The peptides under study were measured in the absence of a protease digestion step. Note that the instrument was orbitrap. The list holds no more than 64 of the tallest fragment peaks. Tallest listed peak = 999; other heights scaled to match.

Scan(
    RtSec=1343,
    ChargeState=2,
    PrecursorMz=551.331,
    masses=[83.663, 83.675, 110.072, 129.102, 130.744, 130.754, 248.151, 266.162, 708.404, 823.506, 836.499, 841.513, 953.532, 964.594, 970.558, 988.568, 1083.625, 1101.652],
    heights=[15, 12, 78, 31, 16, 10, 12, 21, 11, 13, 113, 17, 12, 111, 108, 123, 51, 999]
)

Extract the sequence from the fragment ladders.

The neutral mass of the precursor (m/z 551.331, 2+) is 1100.647 Da.

The y ions, taken from the C-terminus, build up from water plus a proton (19.018):
y(n) 708.404: +689.386 = a gap (residues unknown)
y(n) 836.499: +128.095 = K
y(n) 964.594: +128.095 = K
The whole peptide (MH+) lies 137.06 above the last y ion, matching H

Beginning at a proton (1.007), read the b ions from the N-terminus:
b2 266.162: +265.155 = a gap, perhaps H + K
b(n) 841.513: +575.351 = a gap (residues unknown)
b(n) 970.558: +129.045 = E
Remaining mass between the last b ion and MH+ - H2O: 113.09 = L/I

The complement of y 708.404 lies 447.25 from b 841.513: a gap (residues unknown)

Reading, N- to C-terminus: HKK(447.25 Da)EL (unresolved stretches are given as masses). Each L may be isoleucine.

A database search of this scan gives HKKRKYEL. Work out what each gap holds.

447.25 = RKY (calculated 447.259)
Total: 1100.645 Da calculated, 1100.647 Da from the precursor.

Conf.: high, 99%
Labelled peaks:
  110.072 immonium H
  248.151 b(2)-H2O
  266.162 b(2)
  708.404 y(5)
  823.506 b(6)-H2O
  836.499 y(6)
  841.513 b(6)
  953.532 b(7)-NH3
  964.594 y(7)
  970.558 b(7)
  1101.652 precursor